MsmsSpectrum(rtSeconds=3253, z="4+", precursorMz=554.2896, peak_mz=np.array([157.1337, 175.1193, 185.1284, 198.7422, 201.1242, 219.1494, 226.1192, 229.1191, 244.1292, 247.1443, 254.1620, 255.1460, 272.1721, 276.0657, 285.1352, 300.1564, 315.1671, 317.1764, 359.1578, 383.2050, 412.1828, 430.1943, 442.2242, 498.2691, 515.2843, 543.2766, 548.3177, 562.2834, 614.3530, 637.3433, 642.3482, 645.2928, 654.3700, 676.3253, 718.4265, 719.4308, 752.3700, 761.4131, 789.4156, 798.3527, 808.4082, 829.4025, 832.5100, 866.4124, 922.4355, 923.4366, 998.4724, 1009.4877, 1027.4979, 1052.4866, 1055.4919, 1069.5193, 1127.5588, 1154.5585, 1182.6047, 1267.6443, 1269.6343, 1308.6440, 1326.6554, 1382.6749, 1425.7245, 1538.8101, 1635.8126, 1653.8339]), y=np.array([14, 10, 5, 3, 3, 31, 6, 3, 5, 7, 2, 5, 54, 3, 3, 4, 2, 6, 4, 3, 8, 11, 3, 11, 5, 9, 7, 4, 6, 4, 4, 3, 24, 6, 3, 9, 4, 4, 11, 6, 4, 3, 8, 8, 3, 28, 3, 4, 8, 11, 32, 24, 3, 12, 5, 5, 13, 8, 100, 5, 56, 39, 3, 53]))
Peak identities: 175.1193: y1, 201.1242: internal SI, 219.1494: a2, 229.1191: internal DL, 244.1292: internal DK, 247.1443: b2, 254.1620: y2-18, 255.1460: y2-17, 272.1721: y2, 315.1671: internal ADK, 359.1578: internal DKD, 383.2050: y3-18, 430.1943: internal ADKD, 442.2242: y7^2, 498.2691: y4, 637.3433: y5-17, 654.3700: y5, 676.3253: b6, 752.3700: y6-17, 789.4156: b7, 866.4124: y7-17, 1052.4866: y8-17, 1069.5193: y8, 1182.6047: y9, 1269.6343: y10, 1308.6440: y11-18, 1326.6554: y11, 1425.7245: y12, 1538.8101: y13, 1635.8126: y14-18, 1653.8339: y14
Leading candidate: FVADKDLVGSIWNDRPEPR 99%
Theoretical neutral mass: 2213.1229 Da
Precursor mass error: +2.9 ppm
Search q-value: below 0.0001
Stretches of unproven order: F1-V2, A3-K5, N13-D14, P16-E17

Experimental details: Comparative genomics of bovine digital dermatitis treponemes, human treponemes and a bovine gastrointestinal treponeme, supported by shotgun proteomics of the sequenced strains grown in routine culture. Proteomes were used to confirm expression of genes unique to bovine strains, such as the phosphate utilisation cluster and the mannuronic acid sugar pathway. The sample: organism: Treponema phagedenis; material: cell pellet. Proteolysis: trypsin. Data were collected on Q Exactive.